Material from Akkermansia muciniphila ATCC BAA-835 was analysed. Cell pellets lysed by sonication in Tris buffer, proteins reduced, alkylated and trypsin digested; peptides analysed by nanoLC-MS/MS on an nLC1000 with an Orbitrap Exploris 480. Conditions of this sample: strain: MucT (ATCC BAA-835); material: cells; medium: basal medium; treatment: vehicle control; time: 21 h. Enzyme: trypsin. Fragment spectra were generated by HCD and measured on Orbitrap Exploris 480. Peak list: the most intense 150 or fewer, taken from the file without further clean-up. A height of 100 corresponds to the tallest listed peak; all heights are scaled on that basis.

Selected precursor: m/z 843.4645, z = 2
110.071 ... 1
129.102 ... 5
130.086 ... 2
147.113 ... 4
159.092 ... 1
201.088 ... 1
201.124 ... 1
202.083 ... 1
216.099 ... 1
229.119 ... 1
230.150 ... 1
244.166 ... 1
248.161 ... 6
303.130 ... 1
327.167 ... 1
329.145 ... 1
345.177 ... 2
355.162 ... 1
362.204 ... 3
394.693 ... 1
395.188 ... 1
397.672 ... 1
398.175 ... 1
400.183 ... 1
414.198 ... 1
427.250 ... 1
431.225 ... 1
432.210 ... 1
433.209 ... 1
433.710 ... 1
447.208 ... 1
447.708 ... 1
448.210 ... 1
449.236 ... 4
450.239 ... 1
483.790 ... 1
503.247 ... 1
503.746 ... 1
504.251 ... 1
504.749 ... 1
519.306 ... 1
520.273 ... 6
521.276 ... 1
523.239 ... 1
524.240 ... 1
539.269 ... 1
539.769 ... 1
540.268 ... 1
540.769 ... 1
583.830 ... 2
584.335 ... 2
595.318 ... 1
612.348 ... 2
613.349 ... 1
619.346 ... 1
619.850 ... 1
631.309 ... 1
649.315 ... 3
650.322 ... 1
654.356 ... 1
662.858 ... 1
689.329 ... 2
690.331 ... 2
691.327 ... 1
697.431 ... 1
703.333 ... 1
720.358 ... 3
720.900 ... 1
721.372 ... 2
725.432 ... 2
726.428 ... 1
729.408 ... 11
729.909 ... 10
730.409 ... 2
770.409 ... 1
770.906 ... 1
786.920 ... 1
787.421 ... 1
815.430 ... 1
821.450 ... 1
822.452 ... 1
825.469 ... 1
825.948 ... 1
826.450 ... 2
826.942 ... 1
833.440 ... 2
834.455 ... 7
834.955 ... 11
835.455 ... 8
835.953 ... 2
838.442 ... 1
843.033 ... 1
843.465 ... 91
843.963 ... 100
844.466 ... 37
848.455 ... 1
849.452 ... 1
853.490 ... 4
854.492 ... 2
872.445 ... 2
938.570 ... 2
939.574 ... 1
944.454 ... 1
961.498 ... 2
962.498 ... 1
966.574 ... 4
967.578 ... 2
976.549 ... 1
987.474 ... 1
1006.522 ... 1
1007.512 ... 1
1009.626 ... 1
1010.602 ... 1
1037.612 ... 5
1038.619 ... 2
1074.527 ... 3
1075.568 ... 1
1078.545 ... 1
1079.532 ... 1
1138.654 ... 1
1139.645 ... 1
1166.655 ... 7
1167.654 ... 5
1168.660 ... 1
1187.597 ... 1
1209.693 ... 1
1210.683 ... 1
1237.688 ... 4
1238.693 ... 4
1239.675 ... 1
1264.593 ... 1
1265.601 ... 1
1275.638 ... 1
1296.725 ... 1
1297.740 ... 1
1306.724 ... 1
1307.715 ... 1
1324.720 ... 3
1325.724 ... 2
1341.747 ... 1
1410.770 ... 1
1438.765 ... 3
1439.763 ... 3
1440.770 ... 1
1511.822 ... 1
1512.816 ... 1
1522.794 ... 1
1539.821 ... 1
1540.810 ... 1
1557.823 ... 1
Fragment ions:
mz,ion
147.113,y1
248.161,y2
362.204,y3
449.236,y4
520.273,y5
649.315,y6
720.358,y7
833.440,y8
961.498,y9
729.408,y13^2
786.920,y14^2
229.119,b2
612.348,b5
725.432,b6
853.490,b7
427.250,b7^2
966.574,b8
483.790,b8^2
1037.612,b9
519.306,b9^2
1166.655,b10
583.830,b10^2
1237.688,b11
619.346,b11^2
1324.720,b12
662.858,b12^2
1438.765,b13
1539.821,b14
770.409,b14^2
129.102,y1-H2O
130.086,y1-NH3
230.150,y2-H2O
345.177,y3-NH3
431.225,y4-H2O
432.210,y4-NH3
503.247,y5-NH3
631.309,y6-H2O
703.333,y7-NH3
815.430,y8-H2O
720.900,y13-NH3^2
595.318,b5-NH3
1306.724,b12-H2O
654.356,b12-NH3^2
1522.794,b14-NH3
201.124,a2
1138.654,a10
1209.693,a11
1296.725,a12
1410.770,a13
1511.822,a14
834.455,parent-H2O^2
834.955,parent-NH3^2
843.465,parent^2
201.088,internal AE
202.083,internal SN
216.099,internal NT
303.130,internal SNT
433.209,y4-NH3 iso1
450.239,y4 iso1
521.276,y5 iso1
584.335,b10^2 iso1
613.349,b5 iso1
619.850,b11^2 iso1
650.322,y6 iso1
729.909,y13^2 iso1
730.409,y13^2 iso2
770.906,b14^2 iso1
787.421,y14^2 iso1
835.455,parent-NH3^2 iso1
835.953,parent-NH3^2 iso2
843.963,parent^2 iso1
844.466,parent^2 iso2
854.492,b7 iso1
962.498,y9 iso1
967.578,b8 iso1
1038.619,b9 iso1
1167.654,b10 iso1
1168.660,b10 iso2
1238.693,b11 iso1
1325.724,b12 iso1
1439.763,b13 iso1
1440.770,b13 iso2
1512.816,a14 iso1
Proposed peptide: LDINRIQLAEASNTK
Confidence in the match: very strong
Competing matches: -
Matched intensity: 87%
From protein: Uncharacterized protein (Amuc_0919, B2UQL6)
Protein positions: 157-171
Measured neutral mass: 1684.914 Da
Residues the ladder does not order: I3-R5